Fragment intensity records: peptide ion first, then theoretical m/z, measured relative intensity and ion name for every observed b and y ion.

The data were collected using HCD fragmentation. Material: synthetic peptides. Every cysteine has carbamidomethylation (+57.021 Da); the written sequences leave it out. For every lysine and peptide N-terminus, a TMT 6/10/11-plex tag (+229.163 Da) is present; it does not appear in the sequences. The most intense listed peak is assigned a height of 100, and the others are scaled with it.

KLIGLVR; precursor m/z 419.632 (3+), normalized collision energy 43
175.119,90 <y1>
274.187,6 <y2>
294.218,33 <b1^2>
350.760,40 <b2^2>
387.271,4 <y3>
407.302,30 <b3^2>
435.812,100 <b4^2>
444.293,23 <y4>
492.355,17 <b5^2>
557.377,13 <y5>
587.428,5 <b1>
670.461,14 <y6>
700.512,2 <b2>
813.596,2 <b3>
870.618,7 <b4>

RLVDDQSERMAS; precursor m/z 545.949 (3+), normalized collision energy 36
106.050,5 <y1>
177.087,4 <y2>
193.639,6 <b1^2>
250.181,3 <b2^2>
299.716,3 <b3^2>
357.229,71 <b4^2>
414.742,100 <b5^2>
464.229,7 <y4>
478.772,9 <b6^2>
522.288,9 <b7^2>
586.809,8 <b8^2>
593.271,5 <y5>
664.860,1 <b9^2>
680.303,13 <y6>
808.362,23 <y7>
828.478,2 <b5>
923.389,14 <y8>
1038.416,2 <y9>

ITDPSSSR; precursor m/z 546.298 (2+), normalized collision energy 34
175.119,5 <y1>
343.254,6 <b1>
444.302,2 <b2>
533.268,100 <y5>
559.329,84 <b3>
743.414,2 <b5>
749.342,4 <y7>
830.446,2 <b6>
917.478,2 <b7>

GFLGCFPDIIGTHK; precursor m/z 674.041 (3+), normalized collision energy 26
257.171,36 <y2^2>
287.192,1 <b1>
307.695,24 <y3^2>
336.206,69 <y4^2>
376.276,34 <y1>
392.748,49 <y5^2>
434.260,4 <b2>
449.290,65 <y6^2>
513.335,47 <y2>
547.344,8 <b3>
555.329,46 <y8^2>
604.366,6 <b4>
614.382,24 <y3>
628.864,8 <y9^2>
671.404,100 <y4>
708.879,2 <y10^2>
737.390,5 <y11^2>
764.396,35 <b5>
784.488,38 <y5>
793.932,2 <y12^2>
822.924,10 <b13^2>
867.466,1 <y13^2>
897.572,4 <y6>
911.465,61 <b6>
1012.599,5 <y7>
1109.652,11 <y8>
1123.544,51 <b8>
1236.628,25 <b9>
1349.713,13 <b10>
1406.734,4 <b11>
1507.782,4 <b12>

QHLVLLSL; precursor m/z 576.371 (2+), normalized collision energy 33
110.071,1 <imm H>
132.102,3 <y1>
219.134,15 <y2>
332.218,3 <y3>
354.224,100 <b4^2>
358.229,3 <b1>
410.766,71 <b5^2>
467.308,7 <b6^2>
495.288,24 <b2>
510.824,4 <b7^2>
608.372,19 <b3>
707.440,25 <b4>
820.524,17 <b5>
933.608,4 <b6>